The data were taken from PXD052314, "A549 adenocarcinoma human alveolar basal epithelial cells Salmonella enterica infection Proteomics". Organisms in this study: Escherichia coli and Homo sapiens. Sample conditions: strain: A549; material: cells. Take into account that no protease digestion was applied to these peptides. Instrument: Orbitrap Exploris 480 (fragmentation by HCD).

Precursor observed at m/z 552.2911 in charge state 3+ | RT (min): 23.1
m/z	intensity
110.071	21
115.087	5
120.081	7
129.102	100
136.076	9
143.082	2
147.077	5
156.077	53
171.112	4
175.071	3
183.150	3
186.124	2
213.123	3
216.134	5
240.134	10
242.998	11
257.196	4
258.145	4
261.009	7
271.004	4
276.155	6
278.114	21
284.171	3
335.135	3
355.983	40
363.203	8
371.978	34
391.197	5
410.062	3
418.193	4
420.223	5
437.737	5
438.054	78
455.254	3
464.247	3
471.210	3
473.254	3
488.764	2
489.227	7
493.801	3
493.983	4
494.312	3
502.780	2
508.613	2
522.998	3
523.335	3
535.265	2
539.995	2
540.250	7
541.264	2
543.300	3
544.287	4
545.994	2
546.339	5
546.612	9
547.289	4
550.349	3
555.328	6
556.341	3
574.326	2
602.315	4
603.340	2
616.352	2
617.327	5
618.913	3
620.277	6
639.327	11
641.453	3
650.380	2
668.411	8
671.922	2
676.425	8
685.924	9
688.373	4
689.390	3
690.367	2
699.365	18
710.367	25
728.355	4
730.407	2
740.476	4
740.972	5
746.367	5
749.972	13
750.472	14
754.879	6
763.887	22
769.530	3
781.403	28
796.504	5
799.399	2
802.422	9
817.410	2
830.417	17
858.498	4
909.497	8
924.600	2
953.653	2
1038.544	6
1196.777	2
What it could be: {"KEGSSKEKAAVFRSM": "99%"}
Molecular formula: C70H119N21O23S | Theoretical neutral mass: 1653.8508 Da | Mass error: +0.4 ppm | Intensity explained: 22% | Bonds covered: 8 of 14 | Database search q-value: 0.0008 | Protein match: Aminoacyl tRNA synthase complex-interacting multifunctional protein 2 (AIMP2, Q13155) | Protein positions: 245-259
What each peak is: 639.327 y5; 710.367 y6; 781.403 y7; 909.497 y8; 455.254 y8++; 1038.544 y9; 699.365 y13++; 763.887 y14++; 258.145 b2; 489.227 b5; 617.327 b6; 746.367 b7; 437.737 b8++; 473.254 b9++; 690.367 y13-H2O++; 754.879 y14-H2O++; 240.134 b2-H2O; 728.355 b7-H2O; 464.247 b9-H2O++; 546.612 precursor-NH3+++; 120.081 immonium F